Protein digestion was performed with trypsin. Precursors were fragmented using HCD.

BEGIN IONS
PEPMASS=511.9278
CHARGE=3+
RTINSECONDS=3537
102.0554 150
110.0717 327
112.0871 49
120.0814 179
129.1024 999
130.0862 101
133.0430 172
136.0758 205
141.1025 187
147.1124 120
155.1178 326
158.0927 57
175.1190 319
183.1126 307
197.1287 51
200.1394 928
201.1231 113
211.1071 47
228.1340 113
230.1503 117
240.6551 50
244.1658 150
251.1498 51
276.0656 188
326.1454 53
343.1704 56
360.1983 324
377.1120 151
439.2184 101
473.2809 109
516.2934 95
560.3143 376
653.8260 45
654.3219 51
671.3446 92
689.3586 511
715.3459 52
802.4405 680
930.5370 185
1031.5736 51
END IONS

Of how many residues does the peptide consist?
It has 13 residues.

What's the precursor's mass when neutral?
Subtract 1.00728 from the m/z and multiply the result by 3: 1532.762 Da.

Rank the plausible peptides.
NIC(cam)DTKLESIGQR, 99%

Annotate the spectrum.
175.1190 → y1
360.1983 → y3
473.2809 → y4
560.3143 → y5
689.3586 → y6
802.4405 → y7
930.5370 → y8
1031.5736 → y9
516.2934 → y9²⁺
653.8260 → y11²⁺
228.1340 → b2
158.0927 → y1-NH3
343.1704 → y3-NH3
671.3446 → y6-H2O
211.1071 → b2-NH3
200.1394 → a2
183.1126 → int SI-H2O
201.1231 → int SI
230.1503 → int TK
276.0656 → int C(cam)D
377.1120 → int C(cam)DT
102.0554 → immonium E
112.0871 → immonium R-NH3
133.0430 → immonium C(cam)
654.3219 → y11²⁺ 13C

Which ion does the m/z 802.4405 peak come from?
That's y7 at m/z 802.4405, in other words the last 7 residues (LESIGQR), charge 1+.

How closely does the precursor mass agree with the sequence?
A theoretical m/z of 511.9278 puts the error at -0.1 ppm.

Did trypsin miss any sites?
No cut occurred after K6, so the count is 1.